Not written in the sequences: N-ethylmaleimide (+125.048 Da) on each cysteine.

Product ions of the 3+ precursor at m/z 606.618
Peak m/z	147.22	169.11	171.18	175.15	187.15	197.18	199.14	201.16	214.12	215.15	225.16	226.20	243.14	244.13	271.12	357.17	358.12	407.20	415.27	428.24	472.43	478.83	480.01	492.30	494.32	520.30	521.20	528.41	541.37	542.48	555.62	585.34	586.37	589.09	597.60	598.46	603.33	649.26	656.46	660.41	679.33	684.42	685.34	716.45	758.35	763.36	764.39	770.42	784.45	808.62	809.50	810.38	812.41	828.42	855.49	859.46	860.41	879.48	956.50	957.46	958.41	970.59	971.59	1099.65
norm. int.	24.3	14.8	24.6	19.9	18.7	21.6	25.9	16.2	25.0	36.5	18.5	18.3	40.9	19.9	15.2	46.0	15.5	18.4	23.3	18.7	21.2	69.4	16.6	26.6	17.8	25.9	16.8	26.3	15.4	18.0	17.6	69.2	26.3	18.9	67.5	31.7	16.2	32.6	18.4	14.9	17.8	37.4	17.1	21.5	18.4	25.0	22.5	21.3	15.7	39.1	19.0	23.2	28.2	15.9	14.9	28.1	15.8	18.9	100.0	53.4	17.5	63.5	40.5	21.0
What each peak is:
m/z 147.22: y1
m/z 415.27: y3
m/z 758.35: y6
m/z 859.46: y7
m/z 956.50: y8
m/z 478.83: y8(2+)
m/z 585.34: y10(2+)
m/z 243.14: b2
m/z 357.17: b4
m/z 520.30: b5
m/z 649.26: b6
m/z 763.36: b7
m/z 225.16: b2-H2O
m/z 215.15: a2
m/z 492.30: a5
m/z 528.41: y4 or y9(2+)
m/z 358.12: b4 isotope
m/z 860.41: y7 isotope
m/z 957.46: y8 isotope
Candidate sequences: {"(ac)-ISGGYENVPTDDIHMK": "90%"}
Mods: acetylation on the N-terminus | Intensity explained: 40% | Cleavages seen: 10 of 15 | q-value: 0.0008 | Precursor neutral mass: 1816.832 Da | Stretches of unproven order: I1-S2, D11-I13, H14-M15

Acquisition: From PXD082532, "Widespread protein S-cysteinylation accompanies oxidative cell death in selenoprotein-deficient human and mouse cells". Species in the dataset: Homo sapiens and Mus musculus. The study asks whether disrupting selenocysteine metabolism upstream of GPX4 drives oxidative cell death, measuring protein S-cysteinylation. PSTK-knockout human HT-1080 cells and Txnrd1-knockout mouse Pfa1 cells were treated with or without buthionine sulfoximine to deplete glutathione, in the presence of liproxstatin-1, and cysteinylated, NEM-capped and unmodified cysteines were quantified in the same run. Sample details: extract: in-gel tryptic digest. The sample was digested using trypsin. Spectra from Orbitrap Fusion Lumos, fragmentation method HCD. Low-resolution MS/MS; allow 0.5 m/z on fragment masses.